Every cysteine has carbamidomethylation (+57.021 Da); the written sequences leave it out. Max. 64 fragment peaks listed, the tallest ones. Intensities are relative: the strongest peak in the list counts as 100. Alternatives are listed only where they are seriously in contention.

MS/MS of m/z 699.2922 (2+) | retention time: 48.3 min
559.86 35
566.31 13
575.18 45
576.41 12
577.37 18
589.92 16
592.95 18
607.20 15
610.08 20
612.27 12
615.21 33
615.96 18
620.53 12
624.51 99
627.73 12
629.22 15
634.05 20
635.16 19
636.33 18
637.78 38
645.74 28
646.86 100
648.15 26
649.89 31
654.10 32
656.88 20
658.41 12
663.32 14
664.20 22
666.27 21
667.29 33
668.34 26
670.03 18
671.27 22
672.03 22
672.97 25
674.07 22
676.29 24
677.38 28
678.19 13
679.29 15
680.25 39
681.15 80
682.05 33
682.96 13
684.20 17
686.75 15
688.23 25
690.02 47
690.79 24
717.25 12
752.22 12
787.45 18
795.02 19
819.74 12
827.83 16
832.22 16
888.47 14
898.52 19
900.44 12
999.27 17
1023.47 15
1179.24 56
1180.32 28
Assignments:
y5: 566.31
y6 +D: 681.15
y10: 1023.47
b8: 717.25
b9 +D: 832.22
precursor-H2O 2+: 690.02
y6 13C: 682.05
ID: DTASGPSTDSMELS [85%]
Molecular formula: C54H88N14O27S
Error: +2.5 ppm

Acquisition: Peptides were generated by digestion with trypsin. The fragments were produced by CID. Fragments were measured at unit resolution, so match them within 0.5 m/z.